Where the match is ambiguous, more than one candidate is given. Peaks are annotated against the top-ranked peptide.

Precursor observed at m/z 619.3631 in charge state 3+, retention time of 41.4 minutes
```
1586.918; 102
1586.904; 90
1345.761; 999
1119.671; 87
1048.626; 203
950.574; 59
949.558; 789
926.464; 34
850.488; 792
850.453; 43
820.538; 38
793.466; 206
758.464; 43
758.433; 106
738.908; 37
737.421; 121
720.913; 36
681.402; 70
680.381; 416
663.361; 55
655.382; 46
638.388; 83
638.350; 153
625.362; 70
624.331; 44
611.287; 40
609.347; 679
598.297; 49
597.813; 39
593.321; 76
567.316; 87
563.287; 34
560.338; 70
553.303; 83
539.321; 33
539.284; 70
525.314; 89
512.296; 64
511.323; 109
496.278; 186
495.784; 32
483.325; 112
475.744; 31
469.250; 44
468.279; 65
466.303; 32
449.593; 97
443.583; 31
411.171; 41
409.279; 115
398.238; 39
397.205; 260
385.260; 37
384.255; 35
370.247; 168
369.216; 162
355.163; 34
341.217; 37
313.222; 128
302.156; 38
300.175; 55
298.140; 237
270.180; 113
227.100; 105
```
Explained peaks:
512.296: y4
609.347: y5 +P
680.381: y6 +A
793.466: y7 +I
850.488: y8 +G
949.558: y9 +V
1048.626: y10 +V
1119.671: y11 +A
560.338: y11^2+
1345.761: y13 +PE
758.433: y15^2+ +GL
1586.904: y16 +A
270.180: b3 +GIV
341.217: b4 +A
398.238: b5 +G
511.323: b6 +L
737.421: b8 +PE
663.361: y6-NH3
720.913: y14-H2O^2+
313.222: a4
370.247: a5
483.325: a6
298.140: int(PEA)
397.205: int(GLPE)
496.278: int(PEAVV)
Candidate: GIVAGLPEAVVGIAPHSLR
Estimated probability: 99%
Not ruled out: none in contention
Modifications: none
Chemical formula: C84H142N24O23
Error: -0.3 ppm
Matched intensity: 72%
Backbone bonds with an ion: 12 of 18
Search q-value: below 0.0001
Organism: Caulobacter vibrioides
Stretches of unproven order: G1-V3, P7-E8, H16-R19

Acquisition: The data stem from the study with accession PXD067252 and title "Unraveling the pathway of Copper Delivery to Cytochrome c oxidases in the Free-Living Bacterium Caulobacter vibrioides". Source species: Caulobacter vibrioides NA1000. Sample conditions: strain: NA1000; material: whole cells. Protein digestion was performed with trypsin. What were the spectra measured on? timsTOF Pro.